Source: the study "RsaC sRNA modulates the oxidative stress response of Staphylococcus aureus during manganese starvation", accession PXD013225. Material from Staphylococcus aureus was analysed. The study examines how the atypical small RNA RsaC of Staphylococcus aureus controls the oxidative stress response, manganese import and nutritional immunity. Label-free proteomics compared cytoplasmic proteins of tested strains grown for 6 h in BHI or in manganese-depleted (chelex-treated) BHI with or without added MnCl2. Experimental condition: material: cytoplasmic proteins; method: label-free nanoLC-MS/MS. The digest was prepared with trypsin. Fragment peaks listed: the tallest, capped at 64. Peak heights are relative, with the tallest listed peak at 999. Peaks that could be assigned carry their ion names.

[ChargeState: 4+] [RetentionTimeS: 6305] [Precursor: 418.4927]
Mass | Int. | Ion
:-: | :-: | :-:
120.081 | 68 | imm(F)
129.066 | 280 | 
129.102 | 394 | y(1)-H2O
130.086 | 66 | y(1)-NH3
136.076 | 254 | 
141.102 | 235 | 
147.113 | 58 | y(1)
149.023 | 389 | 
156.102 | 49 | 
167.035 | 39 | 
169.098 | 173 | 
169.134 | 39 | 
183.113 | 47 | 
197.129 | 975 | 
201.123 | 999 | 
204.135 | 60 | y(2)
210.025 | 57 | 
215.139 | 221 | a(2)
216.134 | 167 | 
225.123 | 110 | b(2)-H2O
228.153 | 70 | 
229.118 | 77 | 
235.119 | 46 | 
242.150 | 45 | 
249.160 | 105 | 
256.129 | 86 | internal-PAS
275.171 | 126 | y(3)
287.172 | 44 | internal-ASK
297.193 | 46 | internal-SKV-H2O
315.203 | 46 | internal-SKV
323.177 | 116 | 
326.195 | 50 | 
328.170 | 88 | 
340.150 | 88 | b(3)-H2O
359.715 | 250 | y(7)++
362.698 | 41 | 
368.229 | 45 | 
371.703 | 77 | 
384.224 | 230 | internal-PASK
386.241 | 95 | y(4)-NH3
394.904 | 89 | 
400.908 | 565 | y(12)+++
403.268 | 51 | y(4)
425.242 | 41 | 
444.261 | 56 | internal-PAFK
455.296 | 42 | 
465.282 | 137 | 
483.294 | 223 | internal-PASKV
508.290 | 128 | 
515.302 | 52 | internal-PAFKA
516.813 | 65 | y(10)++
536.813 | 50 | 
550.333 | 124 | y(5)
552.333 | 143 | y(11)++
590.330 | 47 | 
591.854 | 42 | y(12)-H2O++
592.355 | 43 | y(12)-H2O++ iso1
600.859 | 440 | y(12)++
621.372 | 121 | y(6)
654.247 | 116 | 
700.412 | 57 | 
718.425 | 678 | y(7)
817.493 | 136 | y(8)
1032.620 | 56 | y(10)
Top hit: EIDIPASKVPAFKAGK (0.99)
Modifications: none | Formula: C77H127N19O22 | Calculated monoisotopic mass: 1669.9403 Da | Share of listed intensity explained: 48% | Cleavages seen: 11 of 15 | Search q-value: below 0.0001 | Organism: Staphylococcus aureus